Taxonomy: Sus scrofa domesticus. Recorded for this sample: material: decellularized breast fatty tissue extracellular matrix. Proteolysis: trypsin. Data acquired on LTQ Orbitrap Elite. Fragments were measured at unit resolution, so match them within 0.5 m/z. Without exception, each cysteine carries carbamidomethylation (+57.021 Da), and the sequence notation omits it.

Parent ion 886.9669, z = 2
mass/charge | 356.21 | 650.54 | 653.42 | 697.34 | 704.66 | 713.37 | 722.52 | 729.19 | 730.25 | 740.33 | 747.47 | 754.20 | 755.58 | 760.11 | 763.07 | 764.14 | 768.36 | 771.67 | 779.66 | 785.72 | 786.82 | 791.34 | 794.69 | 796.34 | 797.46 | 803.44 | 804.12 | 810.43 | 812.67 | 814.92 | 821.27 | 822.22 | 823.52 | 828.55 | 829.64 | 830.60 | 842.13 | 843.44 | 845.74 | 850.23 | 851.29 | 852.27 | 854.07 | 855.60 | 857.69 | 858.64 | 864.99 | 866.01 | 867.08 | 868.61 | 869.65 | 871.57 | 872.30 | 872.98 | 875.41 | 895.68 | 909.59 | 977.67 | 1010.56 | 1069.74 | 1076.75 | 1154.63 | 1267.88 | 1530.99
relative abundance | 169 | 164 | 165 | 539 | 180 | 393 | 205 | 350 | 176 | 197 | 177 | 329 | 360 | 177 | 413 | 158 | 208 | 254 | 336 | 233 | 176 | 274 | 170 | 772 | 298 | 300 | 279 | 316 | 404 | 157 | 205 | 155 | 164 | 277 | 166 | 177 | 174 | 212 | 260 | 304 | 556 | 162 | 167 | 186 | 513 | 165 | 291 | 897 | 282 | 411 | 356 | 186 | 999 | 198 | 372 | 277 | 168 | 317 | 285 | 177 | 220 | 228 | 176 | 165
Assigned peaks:
796.34,b8
697.34,b7
977.67,y10
797.46,b8 M+1
1010.56,b10
1154.63,b12
1076.75,y11
768.36,a8
1530.99,y15
Candidates:
  GGKPEEVVVDGSISSTVL, probability 0.99
Mods: none | Elemental formula: C76H129N19O29 | Calculated mass: 1771.9204 Da | Explained intensity: 17% | Bonds covered: 5 of 17 | Residues whose order the peaks leave open: G1-K3, P4-V7, V9-D10, G11-S12, I13-L18